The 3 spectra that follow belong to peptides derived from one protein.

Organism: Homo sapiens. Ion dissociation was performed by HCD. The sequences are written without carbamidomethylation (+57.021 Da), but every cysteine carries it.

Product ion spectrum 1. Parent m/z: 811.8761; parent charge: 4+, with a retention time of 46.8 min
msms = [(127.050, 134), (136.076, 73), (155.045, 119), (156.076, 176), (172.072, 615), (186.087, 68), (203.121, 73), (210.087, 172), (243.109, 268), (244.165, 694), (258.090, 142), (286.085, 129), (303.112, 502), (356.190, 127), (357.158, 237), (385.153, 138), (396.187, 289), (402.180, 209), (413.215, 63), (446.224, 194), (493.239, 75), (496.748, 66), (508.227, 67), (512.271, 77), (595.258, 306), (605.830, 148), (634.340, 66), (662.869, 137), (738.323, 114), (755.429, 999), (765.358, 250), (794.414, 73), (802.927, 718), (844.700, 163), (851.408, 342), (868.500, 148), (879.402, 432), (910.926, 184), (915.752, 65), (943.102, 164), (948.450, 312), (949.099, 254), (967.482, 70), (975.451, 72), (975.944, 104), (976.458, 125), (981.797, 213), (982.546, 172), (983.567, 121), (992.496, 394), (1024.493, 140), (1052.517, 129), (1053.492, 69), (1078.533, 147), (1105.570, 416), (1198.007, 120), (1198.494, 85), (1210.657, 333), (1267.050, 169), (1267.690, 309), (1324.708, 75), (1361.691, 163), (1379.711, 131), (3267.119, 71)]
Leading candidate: GNMVVLVHDSGDAEDEENDILLNGLSHQSH
How sure: high, 99%
Fragment annotation: 155.045: b2-NH3 | 156.076: y1 | 172.072: b2 | 186.087: y3++ | 243.109: y2 | 286.085: b3-NH3 | 303.112: b3 | 385.153: b4-NH3 | 402.180: b4 | 496.748: y9++ | 508.227: y4 | 595.258: y5 | 765.358: y7 | 844.700: y23+++ | 879.402: y8 | 910.926: y16++ | 948.450: y26+++ | 975.451: y17++ | 975.944: y17++ isotope | 992.496: y9 | 1052.517: b10 | 1105.570: y10 | 1198.007: y22++

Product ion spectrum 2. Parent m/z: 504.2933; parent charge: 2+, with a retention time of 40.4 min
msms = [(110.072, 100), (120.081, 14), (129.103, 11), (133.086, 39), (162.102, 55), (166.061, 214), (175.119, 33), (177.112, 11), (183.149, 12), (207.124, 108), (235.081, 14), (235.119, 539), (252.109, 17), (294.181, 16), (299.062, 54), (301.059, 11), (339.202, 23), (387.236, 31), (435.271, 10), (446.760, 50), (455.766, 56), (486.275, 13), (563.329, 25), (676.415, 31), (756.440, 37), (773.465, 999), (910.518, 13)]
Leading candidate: PHPLQFLR
How sure: high, 99%
Fragment annotation: 110.072: Imm-H | 120.081: Imm-F | 175.119: y1 | 207.124: a2 | 235.119: b2 | 339.202: internal PLQ | 387.236: y6++ | 435.271: y3 | 455.766: y7++ | 563.329: y4 | 676.415: y5 | 756.440: y6-NH3 | 773.465: y6 | 910.518: y7

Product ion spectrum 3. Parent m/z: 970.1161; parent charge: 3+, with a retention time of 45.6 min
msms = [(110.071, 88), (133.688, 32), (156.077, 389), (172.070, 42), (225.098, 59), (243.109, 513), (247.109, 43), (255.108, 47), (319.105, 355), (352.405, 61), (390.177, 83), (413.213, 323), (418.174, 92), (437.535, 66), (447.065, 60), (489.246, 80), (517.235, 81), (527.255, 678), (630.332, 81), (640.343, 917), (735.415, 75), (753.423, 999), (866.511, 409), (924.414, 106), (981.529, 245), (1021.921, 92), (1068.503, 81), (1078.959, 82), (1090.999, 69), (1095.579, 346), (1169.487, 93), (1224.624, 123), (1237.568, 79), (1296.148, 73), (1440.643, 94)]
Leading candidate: GNM(ox)VVLVHDSGDAEDEENDILLNGLSH
How sure: high, 99%
Fragment annotation: 110.071: Imm-H | 156.077: y1 | 172.070: b2 | 225.098: y2-H2O | 243.109: y2 | 247.109: internal M(ox)V | 255.108: b3-CH4SO | 319.105: b3 | 390.177: a4 | 413.213: y4 | 418.174: b4 | 489.246: a5 | 517.235: b5 | 527.255: y5 | 630.332: b6 | 640.343: y6 | 735.415: y7-H2O | 753.423: y7 | 866.511: y8 | 981.529: y9 | 1021.921: b19++ | 1068.503: b10 | 1095.579: y10 | 1224.624: y11 | 1237.568: y23-NH3++ | 1440.643: b14

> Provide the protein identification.
Elongator complex protein 6 (ELP6, Q0PNE2).

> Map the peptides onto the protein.
PHPLQFLR (101-108), GNMVVLVHDSGDAEDEENDILLNGLSH (176-202), GNMVVLVHDSGDAEDEENDILLNGLSHQSH (176-205).

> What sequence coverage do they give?
Coverage by residue: 38 of 266 (14%).